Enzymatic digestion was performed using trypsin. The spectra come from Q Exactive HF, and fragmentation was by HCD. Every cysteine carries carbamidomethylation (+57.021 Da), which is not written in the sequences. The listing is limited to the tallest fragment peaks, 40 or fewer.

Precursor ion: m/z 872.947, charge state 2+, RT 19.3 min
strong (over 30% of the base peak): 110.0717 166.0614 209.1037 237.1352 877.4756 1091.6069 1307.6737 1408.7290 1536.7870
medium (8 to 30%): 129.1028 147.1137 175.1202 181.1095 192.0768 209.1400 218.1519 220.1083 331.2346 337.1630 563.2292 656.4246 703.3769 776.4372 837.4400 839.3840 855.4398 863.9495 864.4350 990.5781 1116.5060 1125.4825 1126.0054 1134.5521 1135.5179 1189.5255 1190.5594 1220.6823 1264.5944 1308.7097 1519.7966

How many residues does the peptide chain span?
16 amino acid residues.

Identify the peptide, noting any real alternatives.
AHQTSETITGTITQTR [99%]

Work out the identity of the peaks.
imm. H at 110.0717, y1 at 175.1202, a2 at 181.1095, b2 at 209.1037, b3 at 337.1630, precursor-H2O++ at 863.9495, precursor-NH3++ at 864.4350, y8 at 877.4756, y10 at 1091.6069, y12 at 1307.6737, y13 at 1408.7290, y14 at 1536.7870

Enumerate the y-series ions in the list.
y1, y8, y10, y12, y13 and y14.

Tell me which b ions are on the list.
b2 and b3.

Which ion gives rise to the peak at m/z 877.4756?
Ion: y8. m/z: 877.4756. Corresponds to the last 8 residues (TGTITQTR), charge 1+.

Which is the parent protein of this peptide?
Cornulin (CRNN, A0A3Q1M0A1), residues 220 to 235.